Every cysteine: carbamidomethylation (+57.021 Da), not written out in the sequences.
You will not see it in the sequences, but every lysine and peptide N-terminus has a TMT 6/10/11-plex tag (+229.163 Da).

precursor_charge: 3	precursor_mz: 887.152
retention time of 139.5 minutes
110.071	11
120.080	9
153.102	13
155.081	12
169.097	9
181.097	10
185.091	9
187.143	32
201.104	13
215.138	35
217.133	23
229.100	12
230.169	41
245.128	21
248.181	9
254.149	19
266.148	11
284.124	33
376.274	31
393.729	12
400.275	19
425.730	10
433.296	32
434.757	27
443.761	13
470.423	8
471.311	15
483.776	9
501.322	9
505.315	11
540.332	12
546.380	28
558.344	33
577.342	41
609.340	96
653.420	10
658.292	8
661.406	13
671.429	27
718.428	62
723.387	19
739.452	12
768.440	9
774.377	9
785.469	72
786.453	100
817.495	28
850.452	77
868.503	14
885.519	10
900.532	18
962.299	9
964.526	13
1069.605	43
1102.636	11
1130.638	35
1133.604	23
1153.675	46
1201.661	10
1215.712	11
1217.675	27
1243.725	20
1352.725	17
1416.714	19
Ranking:
- AVASLNTPFIPADPSVPTM[Oxidation]EK: 0.99
PTMs: oxidation on M19
Formula: C114[13C]8H197N25[15N]2O36S
Explained intensity: 48%
Backbone bonds with an ion: 11 of 20
Taxon: Felis catus
Stretches of unproven order: A1-V2, T7-F9, P11-D13, P14-V16, P17-M19
Fragment ions:
110.071	11 (?)
120.080	9 (F immonium)
153.102	13 (?)
155.081	12 (?)
169.097	9 (?)
181.097	10 (?)
185.091	9 (?)
187.143	32 (?)
201.104	13 (?)
215.138	35 (?)
217.133	23 (?)
229.100	12 (?)
230.169	41 (cleaved tag)
245.128	21 (?)
248.181	9 (?)
254.149	19 (?)
266.148	11 (?)
284.124	33 (int(PAD))
376.274	31 (y1)
393.729	12 (y5-CH4SO++)
400.275	19 (b2)
425.730	10 (y5++)
433.296	32 (?)
434.757	27 (?)
443.761	13 (?)
470.423	8 (?)
471.311	15 (b3)
483.776	9 (?)
501.322	9 (?)
505.315	11 (y2)
540.332	12 (b4-H2O)
546.380	28 (?)
558.344	33 (b4)
577.342	41 (?)
609.340	96 (?)
653.420	10 (b5-H2O)
658.292	8 (?)
661.406	13 (?)
671.429	27 (b5)
718.428	62 (?)
723.387	19 (?)
739.452	12 (?)
768.440	9 (b6-NH3)
774.377	9 (?)
785.469	72 (b6)
786.453	100 (y5-CH4SO)
817.495	28 (?)
850.452	77 (y5)
868.503	14 (b7-H2O)
885.519	10 (y6-CH4SO)
900.532	18 (?)
962.299	9 (?)
964.526	13 (?)
1069.605	43 (y8-CH4SO)
1102.636	11 (a9)
1130.638	35 (b9)
1133.604	23 (y8)
1153.675	46 (?)
1201.661	10 (?)
1215.712	11 (?)
1217.675	27 (?)
1243.725	20 (b10)
1352.725	17 (y11-CH4SO)
1416.714	19 (y11)

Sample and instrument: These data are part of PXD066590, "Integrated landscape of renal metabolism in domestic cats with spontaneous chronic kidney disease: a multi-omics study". In terms of species, the sample is from Felis catus. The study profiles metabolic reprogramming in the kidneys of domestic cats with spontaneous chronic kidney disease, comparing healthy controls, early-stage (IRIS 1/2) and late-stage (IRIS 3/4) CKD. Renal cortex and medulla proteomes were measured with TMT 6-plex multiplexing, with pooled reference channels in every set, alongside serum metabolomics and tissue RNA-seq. Digestion enzyme: trypsin. Source instrument: Orbitrap Fusion Lumos.